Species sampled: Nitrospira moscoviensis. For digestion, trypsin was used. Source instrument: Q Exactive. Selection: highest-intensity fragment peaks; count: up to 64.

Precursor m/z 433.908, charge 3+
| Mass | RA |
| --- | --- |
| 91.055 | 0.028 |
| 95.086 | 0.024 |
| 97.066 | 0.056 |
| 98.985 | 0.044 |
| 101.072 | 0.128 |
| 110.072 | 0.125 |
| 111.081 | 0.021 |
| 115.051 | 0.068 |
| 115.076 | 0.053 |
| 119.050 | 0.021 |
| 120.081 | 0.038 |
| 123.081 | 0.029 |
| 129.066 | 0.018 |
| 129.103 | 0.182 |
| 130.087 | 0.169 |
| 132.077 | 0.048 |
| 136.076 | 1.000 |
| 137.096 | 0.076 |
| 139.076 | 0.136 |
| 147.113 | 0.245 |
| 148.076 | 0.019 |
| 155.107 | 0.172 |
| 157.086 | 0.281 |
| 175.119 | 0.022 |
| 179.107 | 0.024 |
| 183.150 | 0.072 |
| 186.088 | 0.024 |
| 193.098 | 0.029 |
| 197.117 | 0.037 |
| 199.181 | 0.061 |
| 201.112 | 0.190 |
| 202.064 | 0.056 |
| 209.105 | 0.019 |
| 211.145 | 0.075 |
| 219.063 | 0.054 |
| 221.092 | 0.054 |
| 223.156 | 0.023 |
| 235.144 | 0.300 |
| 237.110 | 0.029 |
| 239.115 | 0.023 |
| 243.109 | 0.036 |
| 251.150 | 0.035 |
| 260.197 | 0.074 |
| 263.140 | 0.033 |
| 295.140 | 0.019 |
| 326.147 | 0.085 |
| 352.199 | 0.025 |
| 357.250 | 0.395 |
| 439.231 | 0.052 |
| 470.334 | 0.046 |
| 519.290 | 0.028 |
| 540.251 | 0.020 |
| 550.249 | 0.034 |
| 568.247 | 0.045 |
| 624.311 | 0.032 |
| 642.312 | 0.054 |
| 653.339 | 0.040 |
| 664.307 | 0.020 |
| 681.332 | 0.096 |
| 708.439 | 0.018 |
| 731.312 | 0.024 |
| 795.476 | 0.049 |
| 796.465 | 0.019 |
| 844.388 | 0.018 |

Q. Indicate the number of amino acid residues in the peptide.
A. 12 residues long.

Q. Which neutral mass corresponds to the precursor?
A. With 1.00728 as the proton mass, (m/z − 1.00728) × 3 = 1298.702 Da.

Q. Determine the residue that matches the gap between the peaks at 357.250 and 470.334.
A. The separation is 113.084, consistent with leucine or isoleucine (L/I) at residue mass 113.084.

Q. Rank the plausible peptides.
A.
1. VYGGQSTHIPLK, probability 0.99

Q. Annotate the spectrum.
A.
- 147.113: y1 +K
- 260.197: y2 +L
- 357.250: y3 +P
- 470.334: y4 +I
- 708.439: y6 +TH
- 795.476: y7 +S
- 519.290: y10²⁺ +GGQ
- 263.140: b2 +VY
- 129.103: y1-H2O
- 130.087: y1-NH3
- 235.144: a2
- 115.051: int GG
- 183.150: int IP-CO
- 186.088: int GQ
- 193.098: int YG-CO
- 211.145: int IP
- 221.092: int YG
- 223.156: int HI-CO
- 239.115: int TH
- 243.109: int GGQ
- 251.150: int HI
- 326.147: int STH
- 352.199: int THI
- 439.231: int STHI
- 101.072: Imm-Q
- 110.072: Imm-H
- 136.076: Imm-Y

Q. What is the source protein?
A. Protein translocase subunit SecY (secY, A0A0K2G9W1), residues 255 to 266.

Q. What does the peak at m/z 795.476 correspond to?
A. The peak at m/z 795.476 comes from y7, that is, the last 7 residues (STHIPLK), charge 1+.

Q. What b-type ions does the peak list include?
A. b2.

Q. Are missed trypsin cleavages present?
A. Count: 0.